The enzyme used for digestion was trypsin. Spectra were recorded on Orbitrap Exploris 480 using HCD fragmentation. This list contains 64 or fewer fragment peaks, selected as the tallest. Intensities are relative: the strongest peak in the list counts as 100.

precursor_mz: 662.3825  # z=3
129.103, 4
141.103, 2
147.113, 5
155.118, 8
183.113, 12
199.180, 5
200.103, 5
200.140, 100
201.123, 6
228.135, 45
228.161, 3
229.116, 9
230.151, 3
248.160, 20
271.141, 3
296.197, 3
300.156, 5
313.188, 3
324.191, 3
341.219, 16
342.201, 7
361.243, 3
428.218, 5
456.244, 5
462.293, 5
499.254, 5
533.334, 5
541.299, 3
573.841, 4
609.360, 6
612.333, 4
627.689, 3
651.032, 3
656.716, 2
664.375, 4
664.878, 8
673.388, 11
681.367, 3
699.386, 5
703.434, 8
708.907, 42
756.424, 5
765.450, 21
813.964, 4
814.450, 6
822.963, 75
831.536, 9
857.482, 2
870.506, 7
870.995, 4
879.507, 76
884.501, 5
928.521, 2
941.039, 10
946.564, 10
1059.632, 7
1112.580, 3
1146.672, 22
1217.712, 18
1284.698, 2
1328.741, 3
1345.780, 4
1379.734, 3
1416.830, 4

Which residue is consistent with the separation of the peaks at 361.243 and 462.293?
Taking the difference yields 101.050, in agreement with threonine (T), residue mass 101.048.

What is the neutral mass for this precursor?
With 1.00728 as the proton mass, (m/z − 1.00728) × 3 = 1984.126 Da.

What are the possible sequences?
1. NLIDIAQASLDKGLATITK (prob. 99%)

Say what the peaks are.
129.103,y1-H2O
147.113,y1
183.113,int SL-H2O
200.103,int AQ
200.140,a2
201.123,int SL
228.135,b2
230.151,y2-H2O
248.160,y2
271.141,int AQA
300.156,int DIA
313.188,int IAQ
324.191,b3-NH3
341.219,b3
342.201,int LID
361.243,y3
428.218,int DIAQ
456.244,b4
462.293,y4
533.334,y5
573.841,y11 2+
609.360,y12 2+
664.878,y13-NH3 2+
673.388,y13 2+
703.434,y7
708.907,y14 2+
765.450,y15 2+
813.964,y16-H2O 2+
814.450,y16-NH3 2+
822.963,y16 2+
831.536,y8
870.506,y17-H2O 2+
870.995,y17-NH3 2+
879.507,y17 2+
946.564,y9
1146.672,y11
1217.712,y12
1328.741,y13-NH3
1345.780,y13

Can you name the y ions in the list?
y1, y2, y3, y4, y5, y7, y8, y9, y11, y12, y13, y14, y15, y16 and y17.